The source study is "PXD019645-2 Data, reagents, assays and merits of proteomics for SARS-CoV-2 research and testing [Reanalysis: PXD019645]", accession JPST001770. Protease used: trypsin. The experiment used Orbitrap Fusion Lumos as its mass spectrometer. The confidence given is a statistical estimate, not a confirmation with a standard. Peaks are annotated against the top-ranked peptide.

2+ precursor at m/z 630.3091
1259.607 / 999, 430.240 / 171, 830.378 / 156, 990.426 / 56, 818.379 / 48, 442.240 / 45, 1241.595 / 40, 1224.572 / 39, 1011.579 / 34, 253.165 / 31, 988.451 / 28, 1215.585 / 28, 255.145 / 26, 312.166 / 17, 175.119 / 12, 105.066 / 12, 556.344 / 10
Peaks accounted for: y1 +R (175.119), y4 +TGP (430.240), y7 +WSD (818.379), y9 +GD (990.426), b4 (442.240), b7 +WSD (830.378), b9 +TG (988.451), y2-NH3 (255.145), y3-NH3 (312.166), b2-NH3 (253.165), precursor (1259.607)
Candidates:
1. LRGDWSDTGPR - 0.99
Precursor mass error: -1.4 ppm
Matched intensity: 91%
Cleavages seen: 5 of 10
Order not shown by the fragments: L1-R2, G3-D4, W5-D7, T8-G9